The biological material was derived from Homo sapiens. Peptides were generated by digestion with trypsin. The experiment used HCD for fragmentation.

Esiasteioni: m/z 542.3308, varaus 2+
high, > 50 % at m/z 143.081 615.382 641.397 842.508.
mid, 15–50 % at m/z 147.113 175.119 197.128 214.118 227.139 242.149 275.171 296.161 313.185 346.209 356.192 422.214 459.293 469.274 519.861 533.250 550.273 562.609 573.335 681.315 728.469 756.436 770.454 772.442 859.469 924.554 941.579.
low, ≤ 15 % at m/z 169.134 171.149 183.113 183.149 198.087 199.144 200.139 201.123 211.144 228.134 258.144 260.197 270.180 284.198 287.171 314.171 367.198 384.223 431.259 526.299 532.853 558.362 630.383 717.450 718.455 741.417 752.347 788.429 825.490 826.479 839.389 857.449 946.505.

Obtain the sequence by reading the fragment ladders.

The precursor ion (m/z 542.3308, charge 2+) has a neutral mass of 1082.647 Da.

y series, C-terminal end first, starting from the mass of water plus a proton (19.018):
y1 147.113: +128.095 = K
y2 275.171: +128.058 = Q
y3 346.209: +71.038 = A
y4 459.293: +113.084 = L/I
y5 558.362: +99.069 = V
y6 615.382: +57.020 = G
y7 728.469: +113.087 = L/I
y8 842.508: +114.039 = N
y9 941.579: +99.071 = V
Remainder from the last y ion to MH+: 142.08 = a gap consistent with A + A

With a proton (1.007) as the starting point, the b ladder from the N-terminus reads:
b? 143.081: +142.074 = a gap consistent with A + A
b? 242.149: +99.068 = V
b? 356.192: +114.043 = N
b? 469.274: +113.082 = L/I
b? 526.299: +57.025 = G

Combined: [142.074]VNLGVLAQK. These steps give only the mass of each gap. L stands for leucine or isoleucine, which have the same mass.

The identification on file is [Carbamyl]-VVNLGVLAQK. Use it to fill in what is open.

142.074 = [Carbamyl]-V (calculated 142.074)
The peptide's calculated mass is 1082.645 Da.

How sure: firm
Peak labels:
  147.113 y1 +K
  275.171 y2 +Q
  346.209 y3 +A
  459.293 y4 +L
  558.362 y5 +V
  615.382 y6 +G
  728.469 y7 +L
  842.508 y8 +N
  941.579 y9 +V
  143.081 b1 +[Carbamyl]-V
  242.149 b2 +V
  356.192 b3 +N
  469.274 b4 +L
  526.299 b5 +G
  258.144 y2-NH3
  825.490 y8-NH3
  924.554 y9-NH3
  200.139 NL-CO internal
  214.118 VN internal
  228.134 NL internal
  270.180 LGV internal
  284.198 VLA internal
  313.185 LAQ internal
  384.223 VNLG internal